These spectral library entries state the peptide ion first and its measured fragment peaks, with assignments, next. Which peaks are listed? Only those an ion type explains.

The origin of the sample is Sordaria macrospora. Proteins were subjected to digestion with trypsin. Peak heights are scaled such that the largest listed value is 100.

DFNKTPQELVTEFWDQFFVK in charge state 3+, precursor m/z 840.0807
226.119 18 int(PQ)
231.096 22 int(TE)
235.107 71 a2
263.102 20 b2
355.162 16 int(PQE)
393.252 22 y3
480.717 21 b8(2+)
606.287 22 b5
668.376 29 y5
783.398 100 y6
960.432 70 b8
969.486 78 y7
1073.528 31 b9
1116.536 100 y8
1245.599 28 y9
1346.640 97 y10
Match confidence: 99%

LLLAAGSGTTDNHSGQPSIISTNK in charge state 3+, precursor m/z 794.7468
185.128 18 int(LA)
199.181 75 a2
226.119 4 int(QP)
227.175 100 b2
244.128 5 y2-17
256.166 16 int(LAA)
261.156 13 y2
298.211 18 int(LLA)
340.259 29 b3
362.203 13 y3
369.249 19 int(LLAA)
411.301 9 b4
449.235 49 y4
562.319 27 y5
675.407 5 y6
859.488 56 y8
870.418 4 y17-17(2+)
942.446 11 y19-17(2+)
950.959 13 y19(2+)
1013.488 9 y21-17(2+)
1044.569 19 y10
1078.543 6 y22(2+)
1131.602 28 y11
1268.676 6 y12
1382.696 16 y13
1497.711 3 y14
1598.767 3 y15
1756.841 13 y17
1843.880 20 y18
1953.915 21 y20-18
1971.925 77 y20
2042.966 74 y21
2139.047 11 y22-17
Match confidence: 99%

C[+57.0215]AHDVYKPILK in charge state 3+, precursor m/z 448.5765
110.072 19 immonium H
129.102 100 y1-18
130.087 23 y1-17
133.043 9 a1
136.076 29 immonium Y
147.113 24 y1
183.149 23 int(PI-28)
204.080 10 a2
209.104 3 int(AH)
211.144 22 int(PI)
232.075 3 b2
242.185 3 y2-18
253.095 12 int(HD)
260.197 27 y2
324.228 8 int(PIL)
351.124 2 b3-18
369.132 5 b3
373.281 2 y3
452.322 3 y4-18
470.333 47 y4
484.160 22 b4
555.232 5 a5
583.228 20 b5
598.426 3 y5
746.288 14 b6
971.441 3 b8
Match confidence: 99%